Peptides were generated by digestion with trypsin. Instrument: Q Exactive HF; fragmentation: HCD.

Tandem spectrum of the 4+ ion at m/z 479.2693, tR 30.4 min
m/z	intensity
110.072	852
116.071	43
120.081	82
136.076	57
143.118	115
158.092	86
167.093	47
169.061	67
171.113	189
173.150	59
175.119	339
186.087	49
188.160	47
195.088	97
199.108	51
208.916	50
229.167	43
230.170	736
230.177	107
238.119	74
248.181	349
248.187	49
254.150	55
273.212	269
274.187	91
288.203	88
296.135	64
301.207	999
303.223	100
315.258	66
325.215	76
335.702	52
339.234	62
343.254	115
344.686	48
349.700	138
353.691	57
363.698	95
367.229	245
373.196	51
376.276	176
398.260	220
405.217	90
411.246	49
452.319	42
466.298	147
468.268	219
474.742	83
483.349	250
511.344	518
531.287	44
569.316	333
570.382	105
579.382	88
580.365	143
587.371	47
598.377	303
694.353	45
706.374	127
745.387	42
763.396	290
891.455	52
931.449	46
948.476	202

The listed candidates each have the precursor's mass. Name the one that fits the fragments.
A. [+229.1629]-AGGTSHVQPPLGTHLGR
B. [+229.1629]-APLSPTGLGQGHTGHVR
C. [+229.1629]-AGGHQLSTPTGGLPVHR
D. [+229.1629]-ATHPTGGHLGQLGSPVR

B, [+229.1629]-APLSPTGLGQGHTGHVR. The counts of b and y ions that match are 2 for A, 16 for B, 3 for C and 3 for D.

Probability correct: 99%
Annotated peaks: 110.072 -> imm H, 143.118 -> internal-GL-CO, 158.092 -> y(1)-NH3, 167.093 -> internal-GH-CO, 171.113 -> internal-GL, 175.119 -> y(1), 186.087 -> internal-GQ, 195.088 -> internal-GH, 199.108 -> internal-PT, 230.170 -> tag ion, 273.212 -> a(1), 274.187 -> y(2), 296.135 -> internal-GHT, 301.207 -> b(1), 344.686 -> y(6)-H2O++, 353.691 -> y(6)++, 373.196 -> y(7)-H2O++, 398.260 -> b(2), 411.246 -> y(3), 468.268 -> y(4), 474.742 -> y(9)++, 483.349 -> a(3), 511.344 -> b(3), 531.287 -> y(10)++, 569.316 -> y(5), 570.382 -> a(4), 580.365 -> b(4)-H2O, 598.377 -> b(4), 706.374 -> y(6), 745.387 -> y(7)-H2O, 763.396 -> y(7), 891.455 -> y(8), 931.449 -> y(9)-NH3, 948.476 -> y(9)